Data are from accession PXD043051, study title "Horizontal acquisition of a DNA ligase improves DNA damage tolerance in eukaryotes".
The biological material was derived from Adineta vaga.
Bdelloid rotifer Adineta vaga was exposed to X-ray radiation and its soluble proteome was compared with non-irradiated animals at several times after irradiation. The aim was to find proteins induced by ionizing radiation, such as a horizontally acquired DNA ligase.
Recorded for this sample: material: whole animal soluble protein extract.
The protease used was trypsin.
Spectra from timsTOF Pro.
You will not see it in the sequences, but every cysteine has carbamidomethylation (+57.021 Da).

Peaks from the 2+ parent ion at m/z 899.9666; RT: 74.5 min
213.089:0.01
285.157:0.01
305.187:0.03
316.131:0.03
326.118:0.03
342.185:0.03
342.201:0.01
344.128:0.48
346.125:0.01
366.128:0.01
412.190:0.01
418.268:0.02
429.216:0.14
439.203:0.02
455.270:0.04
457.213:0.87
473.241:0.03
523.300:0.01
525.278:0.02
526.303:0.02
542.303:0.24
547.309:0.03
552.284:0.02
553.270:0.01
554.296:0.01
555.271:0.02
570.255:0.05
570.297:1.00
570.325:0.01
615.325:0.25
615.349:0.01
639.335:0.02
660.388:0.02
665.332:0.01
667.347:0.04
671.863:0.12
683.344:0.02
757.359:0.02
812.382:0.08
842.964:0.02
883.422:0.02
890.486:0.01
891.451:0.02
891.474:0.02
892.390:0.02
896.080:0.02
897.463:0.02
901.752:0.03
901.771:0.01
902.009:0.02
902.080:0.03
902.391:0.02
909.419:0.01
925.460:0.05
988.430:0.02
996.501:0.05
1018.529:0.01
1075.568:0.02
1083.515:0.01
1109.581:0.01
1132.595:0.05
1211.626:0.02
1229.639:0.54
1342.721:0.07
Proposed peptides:
- DPMLLPGGGATEIELASK [99%]
Elemental formula: C78H131N19O27S; Precursor error: +0.2 ppm; Intensity explained: 84%; Residues the ladder does not order: D1-P2, G9-A10, T11-E12, A16-K18
Peak assignments:
305.187: y3
418.268: y4
547.309: y5
660.388: y6
890.486: y8
1018.529: y10
1075.568: y11
1132.595: y12
1229.639: y13
615.325: y13(2+)
1342.721: y14
671.863: y14(2+)
213.089: b2
344.128: b3
457.213: b4
570.297: b5
667.347: b6
1211.626: y13-H2O
326.118: b3-H2O
439.203: b4-H2O
552.284: b5-H2O
316.131: a3
429.216: a4
542.303: a5
891.451: precursor-NH3(2+)
342.185: int(PML)
455.270: int(PMLL)